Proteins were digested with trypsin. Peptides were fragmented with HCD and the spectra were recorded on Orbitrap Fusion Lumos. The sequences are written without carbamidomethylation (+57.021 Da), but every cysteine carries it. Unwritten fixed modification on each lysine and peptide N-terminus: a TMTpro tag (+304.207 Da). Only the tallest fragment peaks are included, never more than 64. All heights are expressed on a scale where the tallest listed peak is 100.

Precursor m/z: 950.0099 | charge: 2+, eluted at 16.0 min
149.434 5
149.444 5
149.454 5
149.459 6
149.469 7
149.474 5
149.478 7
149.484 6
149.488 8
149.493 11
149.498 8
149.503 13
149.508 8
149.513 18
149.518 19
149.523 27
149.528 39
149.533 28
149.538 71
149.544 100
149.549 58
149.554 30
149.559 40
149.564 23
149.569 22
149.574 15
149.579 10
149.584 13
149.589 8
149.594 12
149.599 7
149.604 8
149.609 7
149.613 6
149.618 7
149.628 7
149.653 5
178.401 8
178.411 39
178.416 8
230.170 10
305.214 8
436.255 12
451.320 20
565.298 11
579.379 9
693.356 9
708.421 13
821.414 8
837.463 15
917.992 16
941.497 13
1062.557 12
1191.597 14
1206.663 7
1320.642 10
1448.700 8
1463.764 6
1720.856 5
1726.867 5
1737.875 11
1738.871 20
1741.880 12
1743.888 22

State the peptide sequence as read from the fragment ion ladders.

The neutral mass of the precursor (m/z 950.0099, 2+) is 1898.005 Da.

In the y series, reading runs from the C-terminus and begins at water plus a proton (19.018):
y1 451.320: +432.302 = K(+304.21)
y2 579.379: +128.059 = Q
y3 708.421: +129.042 = E
y4 837.463: +129.042 = E
y? 1206.663: +369.200 = an unresolved gap
y? 1463.764: +257.101 = a mass that would fit A + W, or C(+57.02) + P, or E + Q
From the final y ion to the whole peptide (MH+): 435.25 = M with the terminal +304.21

b series, read from the N-terminus, starting from a proton (1.007):
b1 436.255: +435.248 = M with the terminal +304.21
b2 565.298: +129.043 = E
b3 693.356: +128.058 = Q
b4 821.414: +128.058 = Q
b6 1062.557: +241.143 = a mass that would fit L/I + Q
b7 1191.597: +129.040 = E
b8 1320.642: +129.045 = E
b9 1448.700: +128.058 = Q
MH+ less water exceeds the last b ion by 432.30, corresponding to K(+304.21)

Combined: MEQQ[241.143 Da]EEQK. These steps give only the mass of each gap.

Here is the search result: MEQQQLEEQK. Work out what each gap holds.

QL weighs 241.143, for the gap of 241.143.
Peptide mass: 1898.006 Da (calculated).

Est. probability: 0.99
Assigned peaks: 451.320 is y1, 579.379 is y2, 708.421 is y3, 837.463 is y4, 1206.663 is y7, 1463.764 is y9, 436.255 is b1, 565.298 is b2, 693.356 is b3, 821.414 is b4, 1062.557 is b6, 1191.597 is b7, 1320.642 is b8, 1448.700 is b9, 941.497 is parent-NH3²⁺, 305.214 is tag ion